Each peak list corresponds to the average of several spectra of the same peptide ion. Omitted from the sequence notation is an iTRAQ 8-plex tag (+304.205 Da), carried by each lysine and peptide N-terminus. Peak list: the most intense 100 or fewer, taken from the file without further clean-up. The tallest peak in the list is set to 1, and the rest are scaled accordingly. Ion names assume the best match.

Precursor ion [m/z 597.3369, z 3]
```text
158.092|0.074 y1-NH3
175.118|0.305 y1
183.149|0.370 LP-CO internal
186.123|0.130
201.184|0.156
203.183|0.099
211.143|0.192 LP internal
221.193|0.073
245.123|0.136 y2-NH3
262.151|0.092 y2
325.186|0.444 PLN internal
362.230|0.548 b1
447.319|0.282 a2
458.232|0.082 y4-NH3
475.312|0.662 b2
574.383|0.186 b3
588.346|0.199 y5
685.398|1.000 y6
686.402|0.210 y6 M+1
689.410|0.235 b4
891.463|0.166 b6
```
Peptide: GLVDSDTLPLNVSR
Estimated confidence: 99%
Alternatives: none close
Mods: only the fixed ones
Calculated monoisotopic mass: 1788.9888 Da
Backbone bonds with an ion: 9 of 13
From protein: Endoplasmin homolog (HSP90-7, Q9STX5)
Taxon: Arabidopsis thaliana

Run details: Organism: Arabidopsis thaliana. The fragments were produced by HCD.